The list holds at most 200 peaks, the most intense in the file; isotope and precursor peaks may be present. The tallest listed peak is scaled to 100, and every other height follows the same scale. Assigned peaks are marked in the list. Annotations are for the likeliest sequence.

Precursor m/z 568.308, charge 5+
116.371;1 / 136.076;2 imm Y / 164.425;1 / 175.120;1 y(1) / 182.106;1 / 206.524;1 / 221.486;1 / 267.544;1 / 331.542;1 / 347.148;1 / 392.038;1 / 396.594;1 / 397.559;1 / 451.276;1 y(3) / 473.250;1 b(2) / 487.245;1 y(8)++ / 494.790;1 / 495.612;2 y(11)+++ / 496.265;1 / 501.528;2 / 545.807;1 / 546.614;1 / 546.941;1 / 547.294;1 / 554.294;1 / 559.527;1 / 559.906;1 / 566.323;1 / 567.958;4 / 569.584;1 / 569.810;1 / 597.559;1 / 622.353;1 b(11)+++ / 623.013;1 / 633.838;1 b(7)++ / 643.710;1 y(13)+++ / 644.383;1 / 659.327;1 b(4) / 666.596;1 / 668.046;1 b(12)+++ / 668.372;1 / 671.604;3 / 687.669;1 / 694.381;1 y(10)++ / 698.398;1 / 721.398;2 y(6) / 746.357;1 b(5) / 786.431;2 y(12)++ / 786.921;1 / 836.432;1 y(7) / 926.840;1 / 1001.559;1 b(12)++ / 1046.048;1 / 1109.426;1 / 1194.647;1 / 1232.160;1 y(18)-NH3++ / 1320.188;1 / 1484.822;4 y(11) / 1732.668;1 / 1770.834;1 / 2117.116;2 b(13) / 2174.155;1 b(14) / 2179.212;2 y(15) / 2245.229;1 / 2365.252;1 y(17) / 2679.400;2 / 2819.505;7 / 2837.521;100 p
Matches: {"[TMT6plex]-QDGESYK[TMT6plex]SPGK[TMT6plex]HDGVNYIR": "99%"}
PTMs: a TMT 6/10/11-plex tag on the N-terminus, a TMT 6/10/11-plex tag on K7 and a TMT 6/10/11-plex tag on K11
Elemental formula: C116[13C]12H200N31[15N]3O38
Monoisotopic mass: 2836.5076 Da
Backbone bonds with an ion: 13 of 18
Protein: Junctional adhesion molecule C (Jam3, Q9D8B7)
Protein positions: 277-295
Protein's organism: Mus musculus
Residues the ladder does not order: Q1-D2, G3-E4, G10-K11, V15-N16, Y17-I18

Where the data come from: The sample derives from Mus musculus. Sample conditions: material: brain myelin; mixed conditions: wild type and FA2H knockout at 6, 13 and 17 months. The protease used was trypsin. Acquisition was done on LTQ Orbitrap Velos. Multiply charged fragments may be listed at their singly charged m/z, since the data were charge-deconvoluted.